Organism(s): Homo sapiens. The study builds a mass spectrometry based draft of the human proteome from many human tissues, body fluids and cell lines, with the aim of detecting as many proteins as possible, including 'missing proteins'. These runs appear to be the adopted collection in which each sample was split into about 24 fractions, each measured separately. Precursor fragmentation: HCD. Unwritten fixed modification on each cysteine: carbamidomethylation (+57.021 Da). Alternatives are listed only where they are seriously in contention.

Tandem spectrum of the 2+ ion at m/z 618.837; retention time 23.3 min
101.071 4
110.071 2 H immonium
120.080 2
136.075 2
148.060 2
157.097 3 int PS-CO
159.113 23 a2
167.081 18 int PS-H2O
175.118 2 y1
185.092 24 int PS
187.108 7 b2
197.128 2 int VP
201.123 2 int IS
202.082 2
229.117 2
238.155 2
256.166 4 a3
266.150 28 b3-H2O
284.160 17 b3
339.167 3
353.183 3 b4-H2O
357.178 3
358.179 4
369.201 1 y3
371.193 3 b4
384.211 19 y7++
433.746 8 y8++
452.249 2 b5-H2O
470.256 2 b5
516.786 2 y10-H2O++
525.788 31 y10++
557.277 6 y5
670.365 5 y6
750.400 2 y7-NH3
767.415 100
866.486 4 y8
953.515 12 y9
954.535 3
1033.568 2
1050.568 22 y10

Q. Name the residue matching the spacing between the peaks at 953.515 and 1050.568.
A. The separation is 97.053, consistent with proline (P) at residue mass 97.053.

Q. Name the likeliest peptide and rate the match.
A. SVPSVPISTHGR
Certainty: 99%
Other possibilities: none found

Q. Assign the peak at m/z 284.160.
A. The signal at m/z 284.160 corresponds to b3, namely the first 3 residues (SVP), charge 1+.

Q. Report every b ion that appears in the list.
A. b2, b3, b4 and b5.